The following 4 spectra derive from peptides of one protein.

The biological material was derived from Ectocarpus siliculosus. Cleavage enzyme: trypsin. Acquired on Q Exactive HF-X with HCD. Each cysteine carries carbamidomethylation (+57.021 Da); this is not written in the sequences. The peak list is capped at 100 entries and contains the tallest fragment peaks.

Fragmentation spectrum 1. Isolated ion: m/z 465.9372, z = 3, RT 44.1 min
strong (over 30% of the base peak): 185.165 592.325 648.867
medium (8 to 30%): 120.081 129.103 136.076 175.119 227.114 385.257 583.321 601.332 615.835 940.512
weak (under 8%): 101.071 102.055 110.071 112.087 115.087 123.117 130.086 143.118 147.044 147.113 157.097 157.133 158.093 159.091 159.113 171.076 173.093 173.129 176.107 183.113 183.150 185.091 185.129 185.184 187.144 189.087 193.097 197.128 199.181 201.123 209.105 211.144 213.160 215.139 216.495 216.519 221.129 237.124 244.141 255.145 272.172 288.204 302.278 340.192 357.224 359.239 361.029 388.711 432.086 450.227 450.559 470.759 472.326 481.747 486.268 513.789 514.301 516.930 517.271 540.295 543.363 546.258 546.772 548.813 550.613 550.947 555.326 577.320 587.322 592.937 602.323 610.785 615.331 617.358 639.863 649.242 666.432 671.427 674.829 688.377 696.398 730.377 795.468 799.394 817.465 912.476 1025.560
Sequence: VLSRPLESELPR
Confidence: confident, 99%
Fragment assignments: 592.325 is y10++ | 648.867 is y11++ | 185.165 is a2 | 940.512 is y8 | 175.119 is y1 | 385.257 is y3 | 601.332 is y5 | 583.321 is y5-H2O | 213.160 is b2 | 272.172 is y2 | 255.145 is y2-NH3 | 173.129 is internal LS-CO | 639.863 is y11-H2O++ | 244.141 is internal SR | 102.055 is E immonium | 201.123 is internal LS | 514.301 is y4 | 730.377 is y6 | 112.087 is R-NH3 immonium | 470.759 is y8++ | 357.224 is internal LSR | 183.150 is internal PL-CO | 540.295 is y9-NH3++ | 548.813 is y9++ | 158.093 is y1-NH3 | 211.144 is internal PL | 666.432 is b6 | 795.468 is b7 | 183.113 is internal LS-H2O

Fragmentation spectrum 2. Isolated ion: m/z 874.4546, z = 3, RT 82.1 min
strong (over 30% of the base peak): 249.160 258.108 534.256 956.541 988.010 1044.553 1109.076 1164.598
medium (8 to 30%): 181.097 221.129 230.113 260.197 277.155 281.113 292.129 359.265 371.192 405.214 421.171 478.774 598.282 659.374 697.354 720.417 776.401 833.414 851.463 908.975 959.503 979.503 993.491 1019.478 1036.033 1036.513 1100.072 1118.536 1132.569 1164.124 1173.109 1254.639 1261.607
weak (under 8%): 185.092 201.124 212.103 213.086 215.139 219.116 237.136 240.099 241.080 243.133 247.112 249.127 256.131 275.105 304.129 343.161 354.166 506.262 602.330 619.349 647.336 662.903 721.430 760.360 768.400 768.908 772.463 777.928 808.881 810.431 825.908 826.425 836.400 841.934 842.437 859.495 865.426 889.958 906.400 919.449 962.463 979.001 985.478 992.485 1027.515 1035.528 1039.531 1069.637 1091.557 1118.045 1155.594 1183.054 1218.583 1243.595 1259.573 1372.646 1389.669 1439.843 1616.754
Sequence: IYQELGTDFDDRVLPSLGNEVLK
Confidence: confident, 99%
Fragment assignments: 988.010 is y18++ | 249.160 is a2 | 1044.553 is y19++ | 956.541 is y9 | 1109.076 is y20++ | 1164.598 is y21-NH3++ | 534.256 is b4 | 258.108 is internal QE | 292.129 is internal YQ | 277.155 is b2 | 405.214 is b3 | 1173.109 is y21++ | 260.197 is y2 | 421.171 is internal YQE | 851.463 is y15++ | 959.503 is y17++ | 720.417 is y13++ | 908.975 is y16++ | 1100.072 is y20-H2O++ | 659.374 is y6 | 371.192 is internal QEL | 598.282 is internal PSLGNE | 1254.639 is y22++ | 833.414 is b14++ | 979.503 is y18-NH3++ | 478.774 is y9++ | 230.113 is internal QE-CO | 1036.033 is y19-NH3++ | 359.265 is y3 | 859.495 is y8 | 979.001 is y18-H2O++ | 185.092 is internal PS | 662.903 is y12++ | 506.262 is a4 | 1069.637 is y10 | 240.099 is internal QE-H2O | 201.124 is internal SL | 243.133 is internal EL | 215.139 is internal EL-CO | 647.336 is b5 | 777.928 is y14++ | 772.463 is y7 | 343.161 is internal NEV | 619.349 is a5

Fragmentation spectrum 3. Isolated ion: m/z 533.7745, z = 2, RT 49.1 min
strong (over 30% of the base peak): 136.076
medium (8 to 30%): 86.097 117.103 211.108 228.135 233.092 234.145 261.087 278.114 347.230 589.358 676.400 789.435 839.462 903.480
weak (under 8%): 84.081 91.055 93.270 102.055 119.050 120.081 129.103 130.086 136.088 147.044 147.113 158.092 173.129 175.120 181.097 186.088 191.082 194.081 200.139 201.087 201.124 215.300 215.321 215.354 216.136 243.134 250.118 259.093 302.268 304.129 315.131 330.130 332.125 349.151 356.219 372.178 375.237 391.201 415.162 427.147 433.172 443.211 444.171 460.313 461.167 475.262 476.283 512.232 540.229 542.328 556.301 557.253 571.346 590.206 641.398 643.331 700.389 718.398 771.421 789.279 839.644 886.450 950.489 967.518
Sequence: YNAEELLSK
Confidence: confident, 99%
Fragment assignments: 136.076 is Y immonium | 789.435 is y7 | 278.114 is b2 | 234.145 is y2 | 589.358 is y5 | 261.087 is b2-NH3 | 86.097 is L/I immonium | 347.230 is y3 | 903.480 is y8 | 147.113 is y1 | 718.398 is y6 | 460.313 is y4 | 129.103 is y1-H2O | 886.450 is y8-NH3 | 250.118 is a2 | 443.211 is internal AEEL | 330.130 is internal AEE | 130.086 is y1-NH3 | 201.087 is internal AE | 216.136 is y2-H2O | 84.081 is K-NH3 immonium | 349.151 is b3 | 571.346 is y5-H2O | 372.178 is internal EEL | 186.088 is internal NA | 700.389 is y6-H2O | 243.134 is internal EL | 461.167 is b4-NH3 | 332.125 is b3-NH3 | 201.124 is internal LS | 444.171 is internal NAEE | 158.092 is internal NA-CO | 590.206 is b5-NH3 | 356.219 is internal ELL | 102.055 is E immonium | 315.131 is internal NAE | 259.093 is internal EE | 771.421 is y7-H2O | 173.129 is internal LS-CO

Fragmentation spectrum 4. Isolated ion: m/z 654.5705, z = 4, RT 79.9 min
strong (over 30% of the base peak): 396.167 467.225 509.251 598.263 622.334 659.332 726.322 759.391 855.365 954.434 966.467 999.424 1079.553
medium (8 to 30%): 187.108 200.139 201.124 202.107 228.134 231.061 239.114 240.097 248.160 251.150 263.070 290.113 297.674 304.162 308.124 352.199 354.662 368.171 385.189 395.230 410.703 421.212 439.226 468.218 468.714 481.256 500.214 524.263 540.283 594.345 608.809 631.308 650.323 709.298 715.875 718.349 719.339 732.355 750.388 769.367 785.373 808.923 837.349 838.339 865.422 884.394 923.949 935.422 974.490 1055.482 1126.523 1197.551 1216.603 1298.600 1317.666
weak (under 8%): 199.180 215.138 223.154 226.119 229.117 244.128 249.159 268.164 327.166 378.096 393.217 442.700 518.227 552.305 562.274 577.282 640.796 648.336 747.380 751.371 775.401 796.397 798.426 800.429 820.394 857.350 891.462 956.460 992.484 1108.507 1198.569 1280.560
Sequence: (pyro)-QFHLIM(ox)DDVSITHLTFGHEFTK
Confidence: confident, 99%
Fragment assignments: 622.334 is b5 | 759.391 is y13++ | 999.424 is b8 | 509.251 is b4 | 966.467 is y8 | 396.167 is b3 | 659.332 is y11++ | 1079.553 is y9 | 769.367 is b6 | 608.809 is y10++ | 808.923 is y14++ | 865.422 is y7 | 239.114 is internal TH | 201.124 is internal SI | 718.349 is y6 | 884.394 is b7 | 715.875 is y12++ | 935.422 is b8-CH4SO | 1298.600 is b11 | 750.388 is y13-H2O++ | 395.230 is y3 | 650.323 is p-NH3++++ | 352.199 is internal ITH | 248.160 is y2 | 231.061 is internal DD | 481.256 is a4 | 385.189 is b6++ | 439.226 is internal SITH | 500.214 is b8++ | 251.150 is internal HL | 1317.666 is y11 | 524.263 is y4 | 1216.603 is y10 | 923.949 is y16++ | 263.070 is internal M(ox)D | 540.283 is y9++ | 187.108 is internal VS | 368.171 is a3 | 378.096 is internal M(ox)DD | 442.700 is b7++ | 820.394 is b7-CH4SO | 215.138 is internal IT | 640.796 is b11-H2O++ | 751.371 is b6-H2O | 223.154 is internal HL-CO

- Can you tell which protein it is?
  Prohibitin (Phb1, D7FVV6).

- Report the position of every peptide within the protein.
  VLSRPLESELPR (93-104), IYQELGTDFDDRVLPSLGNEVLK (105-127), YNAEELLSK (133-141), QFHLIMDDVSITHLTFGHEFTK (159-180).

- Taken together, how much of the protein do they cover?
  The coverage comes to 66 of 274 residues, or 24%.